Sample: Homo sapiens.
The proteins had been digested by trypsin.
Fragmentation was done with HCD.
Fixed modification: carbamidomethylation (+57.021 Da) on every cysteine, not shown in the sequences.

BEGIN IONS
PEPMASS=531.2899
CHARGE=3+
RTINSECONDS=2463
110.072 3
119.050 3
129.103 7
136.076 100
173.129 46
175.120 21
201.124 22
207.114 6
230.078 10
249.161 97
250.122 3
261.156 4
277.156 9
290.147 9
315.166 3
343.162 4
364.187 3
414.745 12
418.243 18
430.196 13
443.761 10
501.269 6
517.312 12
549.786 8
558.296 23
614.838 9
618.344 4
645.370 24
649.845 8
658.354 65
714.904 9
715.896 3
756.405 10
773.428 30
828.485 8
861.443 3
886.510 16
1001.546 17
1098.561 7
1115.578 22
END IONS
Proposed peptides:
1. YISLNDLQQVKDR, probability 99%
Monoisotopic mass: 1590.8366 Da
Precursor error: +7.1 ppm
Bonds covered: 12 of 12
Organism: Homo sapiens
Observed mass: 1590.848 Da
Identified fragments:
136.076	immonium Y
173.129	IS-CO internal
175.120	y1
201.124	IS internal
230.078	ND internal
249.161	a2
277.156	b2
290.147	y2
315.166	SLN internal
343.162	LND internal
364.187	b3
418.243	y3
430.196	SLND internal
443.761	y7(2+)
501.269	y8(2+)
517.312	y4
549.786	y9-NH3(2+)
558.296	y9(2+)
614.838	y10(2+)
645.370	y5
649.845	y11-NH3(2+)
658.354	y11(2+)
714.904	y12(2+)
756.405	y6-NH3
773.428	y6
886.510	y7
1001.546	y8
1098.561	y9-NH3
1115.578	y9